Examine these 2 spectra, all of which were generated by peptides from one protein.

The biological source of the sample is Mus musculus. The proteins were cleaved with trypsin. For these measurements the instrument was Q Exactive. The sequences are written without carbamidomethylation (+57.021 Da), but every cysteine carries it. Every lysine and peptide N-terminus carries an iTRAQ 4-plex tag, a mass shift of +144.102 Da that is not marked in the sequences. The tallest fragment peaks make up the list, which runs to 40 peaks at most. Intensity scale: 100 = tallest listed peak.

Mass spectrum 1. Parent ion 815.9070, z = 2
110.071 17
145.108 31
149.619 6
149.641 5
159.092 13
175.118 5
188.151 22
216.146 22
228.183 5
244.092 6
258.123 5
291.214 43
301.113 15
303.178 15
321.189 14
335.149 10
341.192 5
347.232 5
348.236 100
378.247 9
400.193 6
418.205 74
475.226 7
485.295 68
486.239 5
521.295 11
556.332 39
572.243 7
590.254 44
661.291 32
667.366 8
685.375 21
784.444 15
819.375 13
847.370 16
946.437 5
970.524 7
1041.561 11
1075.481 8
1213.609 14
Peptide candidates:
- ASN[Deamidated]GDAWVEAHGK, probability 99%
Annotated peaks: 291.214 (y1) | 348.236 (y2) | 485.295 (y3) | 556.332 (y4) | 685.375 (y5) | 784.444 (y6) | 970.524 (y7) | 1041.561 (y8) | 1213.609 (y10) | 216.146 (b1) | 303.178 (b2) | 418.205 (b3) | 475.226 (b4) | 590.254 (b5) | 661.291 (b6) | 847.370 (b7) | 946.437 (b8) | 1075.481 (b9) | 667.366 (y5-H2O) | 400.193 (b3-H2O) | 572.243 (b5-H2O) | 188.151 (a1) | 819.375 (a7) | 244.092 (GDA internal) | 258.123 (AW internal) | 110.071 (imm(H)) | 159.092 (imm(W)) | 145.108 (cleaved tag)

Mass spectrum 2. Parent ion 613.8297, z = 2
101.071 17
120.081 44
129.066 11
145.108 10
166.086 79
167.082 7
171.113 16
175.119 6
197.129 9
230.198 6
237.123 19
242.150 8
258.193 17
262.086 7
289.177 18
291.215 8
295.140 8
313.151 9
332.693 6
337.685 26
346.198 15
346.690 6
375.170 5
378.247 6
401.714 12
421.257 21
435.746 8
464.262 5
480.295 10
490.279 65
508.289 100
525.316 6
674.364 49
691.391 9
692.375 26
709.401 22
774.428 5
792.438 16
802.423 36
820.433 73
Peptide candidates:
- LYSPSQIGAF, probability 99%
Annotated peaks: 166.086 (y1) | 237.123 (y2) | 258.193 (b1) | 421.257 (b2) | 508.289 (b3) | 692.375 (b5) | 820.433 (b6) | 490.279 (b3-H2O) | 674.364 (b5-H2O) | 802.423 (b6-H2O) | 230.198 (a1) | 480.295 (a3) | 792.438 (a6) | 129.066 (GA internal) | 171.113 (IG internal) | 242.150 (QI internal) | 295.140 (PSQ-H2O internal) | 313.151 (PSQ internal) | 101.071 (imm(Q)) | 120.081 (imm(F)) | 145.108 (cleaved tag)

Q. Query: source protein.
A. Stress-70 protein, mitochondrial (Hspa9, P38647).

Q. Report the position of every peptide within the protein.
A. ASNGDAWVEAHGK (147-159), LYSPSQIGAF (160-169).

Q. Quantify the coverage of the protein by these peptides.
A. 23 of 679 residues covered (3%).